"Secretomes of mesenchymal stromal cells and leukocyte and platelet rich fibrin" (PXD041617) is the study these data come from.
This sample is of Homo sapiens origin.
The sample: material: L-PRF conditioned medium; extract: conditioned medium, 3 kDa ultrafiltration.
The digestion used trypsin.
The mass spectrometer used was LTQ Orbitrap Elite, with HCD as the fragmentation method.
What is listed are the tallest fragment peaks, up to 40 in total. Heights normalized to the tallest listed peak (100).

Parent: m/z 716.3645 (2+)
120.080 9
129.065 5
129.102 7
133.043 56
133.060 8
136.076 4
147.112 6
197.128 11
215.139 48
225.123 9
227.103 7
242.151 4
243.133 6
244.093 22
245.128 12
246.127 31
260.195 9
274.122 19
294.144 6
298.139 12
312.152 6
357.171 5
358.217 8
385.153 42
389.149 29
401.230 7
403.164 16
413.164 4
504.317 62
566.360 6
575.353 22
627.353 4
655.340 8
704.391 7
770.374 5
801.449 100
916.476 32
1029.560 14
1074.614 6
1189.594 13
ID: EIC[Carbamidomethyl]LDPEAPFLK 99%
Elemental formula: C65H102N14O20S
Calculated mass: 1430.7116 Da
Error: +2.0 ppm
Matched intensity: 85%
Bond coverage: 9 of 11
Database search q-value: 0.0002
Protein: C-X-C motif chemokine 5 (CXCL5, P42830)
Marked peaks:
801.449  y7
504.317  y4
133.043  immonium C(cam)
215.139  a2
385.153  b3-H2O
916.476  y8
246.127  internal-IC[Carbamidomethyl]-CO
389.149  internal-C[Carbamidomethyl]LD
575.353  y5
274.122  internal-IC[Carbamidomethyl]
403.164  b3
1029.560  y9
1189.594  y10
298.139  internal-PEA
245.128  internal-PF
120.080  immonium F
225.123  b2-H2O
260.195  y2
655.340  internal-PEAPFL
227.103  internal-PE
704.391  y6
129.102  y1-H2O
401.230  y7 2+
243.133  b2
147.112  y1
413.164  internal-DPEA